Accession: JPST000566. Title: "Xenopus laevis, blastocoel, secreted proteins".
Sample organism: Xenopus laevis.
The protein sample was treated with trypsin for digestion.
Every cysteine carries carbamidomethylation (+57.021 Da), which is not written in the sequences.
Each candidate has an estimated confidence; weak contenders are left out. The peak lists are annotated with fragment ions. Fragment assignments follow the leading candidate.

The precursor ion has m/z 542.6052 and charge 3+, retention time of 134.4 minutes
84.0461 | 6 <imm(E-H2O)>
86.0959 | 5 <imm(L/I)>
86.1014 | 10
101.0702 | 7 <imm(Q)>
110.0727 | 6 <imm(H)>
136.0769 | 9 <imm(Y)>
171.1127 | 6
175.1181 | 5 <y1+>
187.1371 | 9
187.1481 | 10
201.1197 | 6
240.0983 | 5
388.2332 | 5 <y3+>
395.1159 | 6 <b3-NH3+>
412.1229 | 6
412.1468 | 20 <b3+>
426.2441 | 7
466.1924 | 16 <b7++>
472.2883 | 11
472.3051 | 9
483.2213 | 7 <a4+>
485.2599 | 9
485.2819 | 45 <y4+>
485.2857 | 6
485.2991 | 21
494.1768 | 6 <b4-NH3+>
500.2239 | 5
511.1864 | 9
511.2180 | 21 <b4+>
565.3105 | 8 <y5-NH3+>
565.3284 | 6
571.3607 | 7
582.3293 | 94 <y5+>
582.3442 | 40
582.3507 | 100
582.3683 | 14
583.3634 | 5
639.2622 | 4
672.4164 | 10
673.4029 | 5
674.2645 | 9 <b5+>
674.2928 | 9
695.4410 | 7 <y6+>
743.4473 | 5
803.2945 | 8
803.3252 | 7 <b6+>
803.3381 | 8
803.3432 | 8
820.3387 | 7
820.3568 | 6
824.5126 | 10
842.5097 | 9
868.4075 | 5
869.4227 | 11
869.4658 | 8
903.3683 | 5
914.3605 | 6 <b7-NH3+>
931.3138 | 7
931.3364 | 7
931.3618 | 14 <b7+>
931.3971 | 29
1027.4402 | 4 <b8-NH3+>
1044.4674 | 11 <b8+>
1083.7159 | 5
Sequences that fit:
1. CNHVYEQLPPVNR | 99%
Chemical formula: C70H108N22O21S
Explained intensity: 41%
Backbone bonds with an ion: 9 of 12